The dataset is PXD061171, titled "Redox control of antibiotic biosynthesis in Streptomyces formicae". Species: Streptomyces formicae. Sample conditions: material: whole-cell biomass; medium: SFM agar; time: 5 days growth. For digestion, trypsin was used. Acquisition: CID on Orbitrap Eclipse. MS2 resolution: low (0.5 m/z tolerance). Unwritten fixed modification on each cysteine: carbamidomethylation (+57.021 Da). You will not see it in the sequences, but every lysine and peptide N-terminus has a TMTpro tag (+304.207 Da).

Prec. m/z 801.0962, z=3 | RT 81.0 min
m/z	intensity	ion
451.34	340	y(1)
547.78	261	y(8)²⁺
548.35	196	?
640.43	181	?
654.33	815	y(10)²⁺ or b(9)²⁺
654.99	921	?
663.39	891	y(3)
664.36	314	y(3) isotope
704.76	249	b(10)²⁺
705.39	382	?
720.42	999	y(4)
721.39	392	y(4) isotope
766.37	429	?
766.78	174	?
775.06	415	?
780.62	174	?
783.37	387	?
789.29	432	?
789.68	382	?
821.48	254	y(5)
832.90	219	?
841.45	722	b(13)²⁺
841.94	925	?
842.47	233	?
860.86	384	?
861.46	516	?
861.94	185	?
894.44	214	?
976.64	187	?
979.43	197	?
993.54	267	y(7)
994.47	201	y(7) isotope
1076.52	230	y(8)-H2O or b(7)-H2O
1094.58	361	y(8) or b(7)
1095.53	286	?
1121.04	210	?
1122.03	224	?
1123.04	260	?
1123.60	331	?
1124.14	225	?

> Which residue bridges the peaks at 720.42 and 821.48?
A difference of 101.06 is observed; it matches threonine (T), residue mass 101.05.

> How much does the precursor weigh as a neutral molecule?
Result 2400.267 Da; calc: (m/z − 1.00728) × 3.

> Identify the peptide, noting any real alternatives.
GEVYLLDNVTGDTGPDK - high

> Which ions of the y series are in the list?
y1, y3, y4, y5, y7 and y8.

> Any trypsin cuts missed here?
Count: 0.

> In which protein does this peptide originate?
Putative large multi-functional protein (KY5_0679, A0A291Q2I4), residues 251 to 267.